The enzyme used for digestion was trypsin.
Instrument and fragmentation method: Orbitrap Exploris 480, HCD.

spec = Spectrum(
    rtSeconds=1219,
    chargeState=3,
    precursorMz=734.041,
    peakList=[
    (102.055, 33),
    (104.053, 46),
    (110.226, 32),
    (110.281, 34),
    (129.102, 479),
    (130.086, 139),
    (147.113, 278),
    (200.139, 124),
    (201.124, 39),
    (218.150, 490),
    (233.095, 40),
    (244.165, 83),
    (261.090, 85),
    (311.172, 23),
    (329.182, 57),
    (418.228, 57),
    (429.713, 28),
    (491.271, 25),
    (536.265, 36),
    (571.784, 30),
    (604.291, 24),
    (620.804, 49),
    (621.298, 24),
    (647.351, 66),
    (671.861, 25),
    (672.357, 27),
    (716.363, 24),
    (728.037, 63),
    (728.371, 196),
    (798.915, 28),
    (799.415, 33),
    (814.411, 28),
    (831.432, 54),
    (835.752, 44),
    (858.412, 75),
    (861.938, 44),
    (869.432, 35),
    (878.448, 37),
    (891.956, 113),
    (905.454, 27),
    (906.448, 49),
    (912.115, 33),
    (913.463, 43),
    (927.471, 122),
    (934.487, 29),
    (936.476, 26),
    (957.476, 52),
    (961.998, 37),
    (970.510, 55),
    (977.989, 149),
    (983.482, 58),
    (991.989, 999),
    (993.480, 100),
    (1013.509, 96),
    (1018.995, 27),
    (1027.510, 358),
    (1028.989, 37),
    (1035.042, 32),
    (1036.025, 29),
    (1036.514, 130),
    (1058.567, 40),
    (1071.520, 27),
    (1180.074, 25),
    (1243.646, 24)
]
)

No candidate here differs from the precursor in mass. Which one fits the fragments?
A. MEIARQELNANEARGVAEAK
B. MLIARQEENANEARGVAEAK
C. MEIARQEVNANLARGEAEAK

It is C, MEIARQEVNANLARGEAEAK.

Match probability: 99%
Peak labels: 102.055 immonium E | 104.053 immonium M | 129.102 y1-H2O | 130.086 y1-NH3 | 147.113 y1 | 200.139 y2-H2O | 201.124 y2-NH3 | 218.150 y2 | 233.095 a2 | 261.090 b2 | 329.182 y3-H2O | 418.228 y4 | 429.713 b7²⁺ | 536.265 b9²⁺ | 571.784 b10²⁺ | 604.291 y6 | 647.351 y18³⁺ | 671.861 y13²⁺ | 672.357 y13²⁺ iso1 | 728.037 parent-H2O³⁺ | 728.371 parent-NH3³⁺ | 798.915 b14²⁺ | 799.415 b14²⁺ iso1 | 814.411 y8-NH3 | 831.432 y8 | 858.412 b7 | 878.448 y16²⁺ | 891.956 b16²⁺ | 905.454 y17-NH3²⁺ | 927.471 b17²⁺ | 957.476 b8 | 961.998 y18-NH3²⁺ | 970.510 y18²⁺ | 983.482 b18-NH3²⁺ | 991.989 b18²⁺ | 1018.995 b19-NH3²⁺ | 1027.510 b19²⁺ | 1035.042 y19²⁺ | 1058.567 y10 | 1071.520 b9 | 1243.646 y12